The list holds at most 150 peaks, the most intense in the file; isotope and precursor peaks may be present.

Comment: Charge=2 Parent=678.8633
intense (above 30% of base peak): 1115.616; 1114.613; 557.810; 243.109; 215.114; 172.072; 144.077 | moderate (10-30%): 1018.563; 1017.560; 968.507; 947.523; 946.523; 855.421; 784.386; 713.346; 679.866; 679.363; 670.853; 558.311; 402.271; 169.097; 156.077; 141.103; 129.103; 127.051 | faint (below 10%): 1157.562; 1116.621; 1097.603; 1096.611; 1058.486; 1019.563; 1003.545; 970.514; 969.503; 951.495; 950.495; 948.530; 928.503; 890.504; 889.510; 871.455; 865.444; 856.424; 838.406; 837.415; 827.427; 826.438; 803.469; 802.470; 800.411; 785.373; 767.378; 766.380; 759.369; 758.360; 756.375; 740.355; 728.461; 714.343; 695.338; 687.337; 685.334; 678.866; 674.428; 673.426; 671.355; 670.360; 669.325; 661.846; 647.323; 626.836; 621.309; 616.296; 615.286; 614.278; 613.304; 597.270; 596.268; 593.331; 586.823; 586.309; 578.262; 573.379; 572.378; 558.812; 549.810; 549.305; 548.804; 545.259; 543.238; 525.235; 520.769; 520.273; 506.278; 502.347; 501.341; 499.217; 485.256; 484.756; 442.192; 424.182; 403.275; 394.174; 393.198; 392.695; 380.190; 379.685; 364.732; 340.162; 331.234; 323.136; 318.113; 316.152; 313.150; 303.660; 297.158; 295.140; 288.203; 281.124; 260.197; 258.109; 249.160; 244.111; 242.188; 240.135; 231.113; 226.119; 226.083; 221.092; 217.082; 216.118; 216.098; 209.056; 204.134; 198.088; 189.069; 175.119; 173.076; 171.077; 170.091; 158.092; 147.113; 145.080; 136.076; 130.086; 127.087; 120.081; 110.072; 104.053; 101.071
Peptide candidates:
1. [Carbamidomethyl]-NAPAGSETAVAALK [80%]
Measured neutral mass: 1355.712 Da
Explained peaks: 129.10 -> y(1)-H2O; 130.09 -> y(1)-NH3; 141.10 -> internal AP-CO; 144.08 -> a(1); 145.08 -> a(1) isotope; 147.11 -> y(1); 169.10 -> internal AP; 172.07 -> b(1); 173.08 -> b(1) isotope; 198.09 -> internal AGS-H2O; 215.11 -> a(2); 216.10 -> internal AGS; 216.12 -> a(2) isotope; 217.08 -> internal SE; 226.08 -> b(2)-NH3; 226.12 -> internal PAG; 240.14 -> internal APA; 242.19 -> y(2)-H2O; 243.11 -> b(2); 244.11 -> b(2) isotope; 260.20 -> y(2); 297.16 -> internal APAG; 313.15 -> internal PAGS; 323.14 -> b(3)-NH3; 331.23 -> y(3); 340.16 -> b(3); 394.17 -> b(4)-NH3; 402.27 -> y(4); 403.28 -> y(4) isotope; 442.19 -> internal PAGSE; 501.34 -> y(5); 502.35 -> y(5) isotope; 543.24 -> internal PAGSET; 548.80 -> y(12)-H2O 2+; 549.31 -> y(12)-H2O 2+ isotope; 549.81 -> y(12)-H2O 2+ 2nd isotope; 557.81 -> y(12) 2+; 558.31 -> y(12) 2+ isotope; 558.81 -> y(12) 2+ 2nd isotope; 572.38 -> y(6); 573.38 -> y(6) isotope; 593.33 -> y(13) 2+; 673.43 -> y(7); 674.43 -> y(7) isotope; 802.47 -> y(8); 803.47 -> y(8) isotope; 889.51 -> y(9); 946.52 -> y(10); 947.52 -> y(10) isotope; 948.53 -> y(10) 2nd isotope; 1017.56 -> y(11); 1018.56 -> y(11) isotope; 1019.56 -> y(11) 2nd isotope; 1096.61 -> y(12)-H2O; 1114.61 -> y(12); 1115.62 -> y(12) isotope; 1116.62 -> y(12) 2nd isotope

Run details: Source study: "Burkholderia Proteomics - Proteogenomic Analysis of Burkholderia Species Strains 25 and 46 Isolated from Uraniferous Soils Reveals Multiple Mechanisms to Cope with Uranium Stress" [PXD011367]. This sample is of Burkholderia sp. H5.7(2011) origin. Conditions of this sample: strain: SRS-46; genome: SAMN08567954; material: cells; treatment: untreated (no uranium); dose: 0 µM uranium; time: 1 day; medium: 4 M medium with 0.04% yeast extract. Enzyme used for proteolysis: trypsin. What were the spectra measured on? Q Exactive.